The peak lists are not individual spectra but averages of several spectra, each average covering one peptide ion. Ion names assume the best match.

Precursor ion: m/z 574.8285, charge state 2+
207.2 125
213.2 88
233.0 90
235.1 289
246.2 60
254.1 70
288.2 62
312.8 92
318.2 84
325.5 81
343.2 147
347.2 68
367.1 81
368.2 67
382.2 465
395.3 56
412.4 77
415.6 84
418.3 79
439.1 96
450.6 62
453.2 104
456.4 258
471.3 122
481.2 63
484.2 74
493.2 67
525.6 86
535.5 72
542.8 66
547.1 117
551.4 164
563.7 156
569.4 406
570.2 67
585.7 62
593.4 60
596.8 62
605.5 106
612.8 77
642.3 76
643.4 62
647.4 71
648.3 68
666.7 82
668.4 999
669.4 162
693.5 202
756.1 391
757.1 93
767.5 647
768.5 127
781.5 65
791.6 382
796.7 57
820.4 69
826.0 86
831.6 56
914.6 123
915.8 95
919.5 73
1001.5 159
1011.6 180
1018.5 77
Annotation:
ion	m/z
a2	207.2
b2	235.1
y2	246.2
y3	343.2
b3	382.2
a4	453.2
y4	456.4
b4	481.2
y5-18	551.4
y5	569.4
y5 iso1	570.2
y6	668.4
y6 iso1	669.4
b6	693.5
y7	767.5
y7 iso1	768.5
y8	914.6
y9	1001.5
Proposed peptide: M[Oxidation]SFVVIIPAR (99%)
PTMs: oxidation on M1; Intensity explained: 51%; Source protein: 3-deoxy-manno-octulosonate cytidylyltransferase (kdsB, P04951); Protein positions: 1-10; Stretches of unproven order: A9-R10

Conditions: Organism: Escherichia coli. Peptides were fragmented with HCD. Fragment tolerance: 0.5 m/z.